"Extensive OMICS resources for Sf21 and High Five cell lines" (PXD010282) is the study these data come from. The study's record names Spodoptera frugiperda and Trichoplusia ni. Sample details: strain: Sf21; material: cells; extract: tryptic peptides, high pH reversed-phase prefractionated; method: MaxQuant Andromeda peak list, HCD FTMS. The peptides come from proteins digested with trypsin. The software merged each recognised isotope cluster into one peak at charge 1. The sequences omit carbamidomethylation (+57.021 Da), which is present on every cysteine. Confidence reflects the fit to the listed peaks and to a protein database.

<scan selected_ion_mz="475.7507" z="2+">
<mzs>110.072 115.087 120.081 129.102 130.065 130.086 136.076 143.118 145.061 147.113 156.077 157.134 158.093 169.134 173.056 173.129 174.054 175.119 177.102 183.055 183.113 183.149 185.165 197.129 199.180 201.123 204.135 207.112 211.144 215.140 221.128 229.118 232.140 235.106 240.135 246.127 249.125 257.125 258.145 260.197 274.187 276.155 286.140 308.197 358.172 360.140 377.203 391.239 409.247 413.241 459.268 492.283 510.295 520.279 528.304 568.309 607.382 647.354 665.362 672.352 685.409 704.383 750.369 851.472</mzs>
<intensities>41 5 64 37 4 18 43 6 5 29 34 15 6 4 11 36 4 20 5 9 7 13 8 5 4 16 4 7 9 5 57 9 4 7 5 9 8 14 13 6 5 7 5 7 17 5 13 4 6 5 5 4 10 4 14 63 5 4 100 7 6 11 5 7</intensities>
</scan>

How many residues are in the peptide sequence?
9 residues in total.

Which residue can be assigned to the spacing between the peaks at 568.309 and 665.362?
With a residue mass of 97.053, proline (P) matches the gap of 97.053.

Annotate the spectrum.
{"110.072": "imm. H", "145.061": "a2", "156.077": "y1", "173.056": "b2", "257.125": "y2", "258.145": "a3", "286.140": "b3", "308.197": "internal LPP", "358.172": "y3", "409.247": "internal PPIT", "413.241": "internal PITT", "510.295": "internal PPITT", "568.309": "y5", "647.354": "y6-H2O", "665.362": "y6"}

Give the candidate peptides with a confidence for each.
DGLPPITTH (99%)

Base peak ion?
Ion y6 is the peak at m/z 665.362: the last 6 residues (PPITTH), charge 1+.

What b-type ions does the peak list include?
b2 and b3.